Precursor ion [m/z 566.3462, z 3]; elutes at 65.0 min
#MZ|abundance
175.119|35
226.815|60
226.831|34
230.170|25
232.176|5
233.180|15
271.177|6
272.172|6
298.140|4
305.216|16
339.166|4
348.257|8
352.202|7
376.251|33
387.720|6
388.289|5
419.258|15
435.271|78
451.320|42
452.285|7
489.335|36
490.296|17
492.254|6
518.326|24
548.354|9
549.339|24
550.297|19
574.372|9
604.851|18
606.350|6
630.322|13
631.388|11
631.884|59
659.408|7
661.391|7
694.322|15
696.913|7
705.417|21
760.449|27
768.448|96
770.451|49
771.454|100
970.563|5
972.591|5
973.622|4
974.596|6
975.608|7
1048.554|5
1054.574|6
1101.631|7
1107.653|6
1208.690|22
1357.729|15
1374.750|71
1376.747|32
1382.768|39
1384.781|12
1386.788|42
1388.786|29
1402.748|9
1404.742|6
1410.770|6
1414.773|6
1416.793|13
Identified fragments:
175.119	y1
435.271	y3
550.297	y4
1208.690	y7
604.851	y7^2+
661.391	y8^2+
376.251	b1
489.335	b2
574.372	b5^2+
631.884	b6^2+
705.417	b7^2+
271.177	y2-NH3
348.257	a1
659.408	int(PK(+304.21)E)
305.216	whole tag
Candidate: (+304.21)-ALPK(+304.21)EDFLR - 0.99
Molecular formula: C66[13C]14H131N15[15N]4O20
Theoretical neutral mass: 1696.0169 Da
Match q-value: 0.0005
Observed mass: 1696.017 Da

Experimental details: The proteins were cleaved with trypsin. The spectra were recorded on Orbitrap Fusion Lumos.